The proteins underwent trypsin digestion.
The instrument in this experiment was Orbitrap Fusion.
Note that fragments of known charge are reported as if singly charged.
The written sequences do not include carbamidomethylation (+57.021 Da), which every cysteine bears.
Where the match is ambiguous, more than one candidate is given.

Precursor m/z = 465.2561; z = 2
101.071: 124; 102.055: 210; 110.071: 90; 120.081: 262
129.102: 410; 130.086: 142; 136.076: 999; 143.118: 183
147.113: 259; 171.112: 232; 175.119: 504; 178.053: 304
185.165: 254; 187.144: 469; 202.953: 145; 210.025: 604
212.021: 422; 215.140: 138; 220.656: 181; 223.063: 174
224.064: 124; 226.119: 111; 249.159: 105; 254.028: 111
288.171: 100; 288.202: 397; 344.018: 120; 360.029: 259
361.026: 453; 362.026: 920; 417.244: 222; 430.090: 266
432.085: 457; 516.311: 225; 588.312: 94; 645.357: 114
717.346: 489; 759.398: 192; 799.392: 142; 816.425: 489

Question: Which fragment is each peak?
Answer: 175.119: y1 +R, 288.202: y2 +L, 417.244: y3 +E, 516.311: y4 +V, 645.357: y5 +E, 759.398: y6 +N, 816.425: y7 +G, 171.112: b2 +LG, 799.392: y7-NH3, 143.118: a2, 102.055: imm. E

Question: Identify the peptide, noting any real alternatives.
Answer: {"LGNEVELR": "99%"}